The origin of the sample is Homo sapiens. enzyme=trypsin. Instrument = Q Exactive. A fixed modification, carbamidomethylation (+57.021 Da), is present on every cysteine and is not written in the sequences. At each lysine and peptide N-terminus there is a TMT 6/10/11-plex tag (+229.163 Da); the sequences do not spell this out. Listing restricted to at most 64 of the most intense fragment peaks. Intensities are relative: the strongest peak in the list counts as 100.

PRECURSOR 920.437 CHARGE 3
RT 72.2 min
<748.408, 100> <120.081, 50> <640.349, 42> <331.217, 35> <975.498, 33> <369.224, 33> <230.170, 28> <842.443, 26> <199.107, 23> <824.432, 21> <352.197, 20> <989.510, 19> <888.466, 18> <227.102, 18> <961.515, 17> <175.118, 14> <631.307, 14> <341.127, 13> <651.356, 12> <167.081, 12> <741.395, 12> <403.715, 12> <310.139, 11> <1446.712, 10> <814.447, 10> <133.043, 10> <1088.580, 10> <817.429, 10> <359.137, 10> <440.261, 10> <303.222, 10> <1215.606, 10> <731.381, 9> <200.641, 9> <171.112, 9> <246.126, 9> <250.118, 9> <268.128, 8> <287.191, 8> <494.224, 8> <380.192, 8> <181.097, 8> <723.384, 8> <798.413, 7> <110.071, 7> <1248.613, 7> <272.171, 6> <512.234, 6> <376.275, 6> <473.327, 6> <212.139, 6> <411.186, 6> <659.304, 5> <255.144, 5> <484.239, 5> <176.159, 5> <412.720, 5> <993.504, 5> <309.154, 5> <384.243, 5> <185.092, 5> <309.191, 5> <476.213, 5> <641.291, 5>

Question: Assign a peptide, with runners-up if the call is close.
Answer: TPPDTTFPEPTCLSAS(+79.97)PPNAPPR - 99%

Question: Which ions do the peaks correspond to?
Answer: 748.408 y7 | 120.081 imm F | 640.349 b4 | 331.217 b1 | 975.498 y10-H3PO4 | 369.224 y3 | 230.170 tag ion | 842.443 b6 | 199.107 internal-PT | 824.432 b6-H2O | 352.197 y3-NH3 | 989.510 b7 | 888.466 y9-H3PO4 | 227.102 internal-PE | 961.515 a7 | 175.118 y1 | 341.127 internal-PTC-H2O | 651.356 y6 | 741.395 b5 | 310.139 internal-PPD | 1446.712 y14-H3PO4 | 814.447 a6 | 133.043 imm C(cam) | 1088.580 y11-H3PO4 | 817.429 y8-H3PO4 | 359.137 internal-PTC | 440.261 y4 | 303.222 a1 | 1215.606 b9 | 731.381 y7-NH3 | 171.112 internal-PT-CO | 380.192 internal-PPNA | 181.097 internal-PT-H2O | 723.384 b5-H2O | 1248.613 y12-H3PO4 | 272.171 y2 | 512.234 internal-PPDTT | 411.186 internal-PPDT | 659.304 internal-PPDTTF | 255.144 y2-NH3 | 309.154 internal-PPN